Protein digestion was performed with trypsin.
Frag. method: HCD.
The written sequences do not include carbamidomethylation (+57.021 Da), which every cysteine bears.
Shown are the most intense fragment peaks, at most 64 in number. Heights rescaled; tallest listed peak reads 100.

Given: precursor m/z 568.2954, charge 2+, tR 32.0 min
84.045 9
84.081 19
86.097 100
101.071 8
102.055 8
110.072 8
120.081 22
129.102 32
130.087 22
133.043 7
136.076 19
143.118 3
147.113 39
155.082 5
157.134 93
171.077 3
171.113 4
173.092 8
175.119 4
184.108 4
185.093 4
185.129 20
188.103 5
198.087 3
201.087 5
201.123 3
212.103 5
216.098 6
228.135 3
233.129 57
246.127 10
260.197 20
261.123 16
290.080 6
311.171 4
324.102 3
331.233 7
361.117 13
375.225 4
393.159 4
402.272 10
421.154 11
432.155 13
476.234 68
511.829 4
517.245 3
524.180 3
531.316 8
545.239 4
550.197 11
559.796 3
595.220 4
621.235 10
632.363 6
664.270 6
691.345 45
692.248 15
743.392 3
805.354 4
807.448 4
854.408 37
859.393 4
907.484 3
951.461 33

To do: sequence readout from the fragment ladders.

The precursor appears at m/z 568.2954 with charge 2+; its neutral mass is 1134.576 Da.

y series, read from the C-terminus, starting from water plus a proton (19.018):
y1 147.113: +128.095 = K
y2 260.197: +113.084 = L/I
y3 331.233: +71.036 = A
y4 402.272: +71.039 = A
y5 531.316: +129.044 = E
y6 691.345: +160.029 = C(+57.02)
y7 854.408: +163.063 = Y
y8 951.461: +97.053 = P
From the final y ion to the whole peptide (MH+): 184.12 = a gap that fits A + L/I (order open)

b ions read from the N-terminal end; the starting point is a proton (1.007):
b2 185.129: +184.122 = a gap that fits A + L/I (order open)
b(n) 805.354: +620.225 = a stretch of undetermined residues
Beyond the last b ion, up to the whole peptide (MH+, less water): 312.22 = perhaps R + R

Sequence with mass gaps: [184.122]PYCEAALK. I and L are not distinguished.

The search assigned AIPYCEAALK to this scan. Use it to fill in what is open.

The gap of 184.122 is AI, calculated 184.121.
Peptide mass: 1134.574 Da (calculated).

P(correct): 99%
Ion assignments: {"imm E-H2O": 84.045, "imm K-NH3": 84.081, "imm L/I": 86.097, "imm E": 102.055, "y1-H2O": 129.102, "y1-NH3": 130.087, "imm C(cam)": 133.043, "imm Y": 136.076, "y1": 147.113, "a2": 157.134, "int. EA-CO": 173.092, "b2": 185.129, "int. EA": 201.087, "int. PY-CO": 233.129, "y2": 260.197, "int. PY": 261.123, "int. CE": 290.080, "int. YC": 324.102, "y3": 331.233, "int. CEA": 361.117, "y4": 402.272, "int. PYC": 421.154, "int. CEAA": 432.155, "y8 2+": 476.234, "int. YCEA": 524.180, "y5": 531.316, "int. PYCE": 550.197, "int. PYCEA": 621.235, "y6": 691.345, "b7": 805.354, "y7": 854.408, "y8": 951.461}